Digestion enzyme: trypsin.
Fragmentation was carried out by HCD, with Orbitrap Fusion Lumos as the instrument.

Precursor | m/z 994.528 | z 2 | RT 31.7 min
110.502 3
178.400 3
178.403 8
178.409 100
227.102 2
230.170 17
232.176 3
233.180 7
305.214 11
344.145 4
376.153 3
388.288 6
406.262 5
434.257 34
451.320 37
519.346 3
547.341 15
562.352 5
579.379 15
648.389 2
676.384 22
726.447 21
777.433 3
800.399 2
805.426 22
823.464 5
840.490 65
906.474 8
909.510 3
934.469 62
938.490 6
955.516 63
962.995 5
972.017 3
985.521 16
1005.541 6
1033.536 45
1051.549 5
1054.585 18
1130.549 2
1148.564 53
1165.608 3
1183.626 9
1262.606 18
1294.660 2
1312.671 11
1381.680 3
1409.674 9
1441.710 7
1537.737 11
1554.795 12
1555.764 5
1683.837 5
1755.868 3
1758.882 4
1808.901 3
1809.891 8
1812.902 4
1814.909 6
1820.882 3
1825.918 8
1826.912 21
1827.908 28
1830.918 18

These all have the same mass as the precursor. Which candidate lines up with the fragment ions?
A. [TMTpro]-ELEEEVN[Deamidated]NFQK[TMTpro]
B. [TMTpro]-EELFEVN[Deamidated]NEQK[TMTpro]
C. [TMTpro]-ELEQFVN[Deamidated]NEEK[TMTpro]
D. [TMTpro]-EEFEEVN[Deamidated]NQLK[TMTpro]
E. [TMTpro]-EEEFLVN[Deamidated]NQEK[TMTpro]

Candidate A: [TMTpro]-ELEEEVN[Deamidated]NFQK[TMTpro].

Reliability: 0.99
Matched peaks:
  305.214 cleaved tag
  344.145 EVN[Deamidated] internal
  406.262 a1
  434.257 b1
  451.320 y1
  519.346 a2
  547.341 b2
  562.352 y2-NH3
  579.379 y2
  648.389 a3
  676.384 b3
  726.447 y3
  777.433 a4
  805.426 b4
  823.464 y4-NH3
  840.490 y4
  906.474 a5
  934.469 b5
  938.490 y5-NH3
  955.516 y5
  985.521 p-H2O²⁺
  1005.541 a6
  1033.536 b6
  1054.585 y6
  1130.549 b7-H2O
  1148.564 b7
  1165.608 y7-H2O
  1183.626 y7
  1262.606 b8
  1294.660 y8-H2O
  1312.671 y8
  1381.680 a9
  1409.674 b9
  1441.710 y9
  1537.737 b10
  1554.795 y10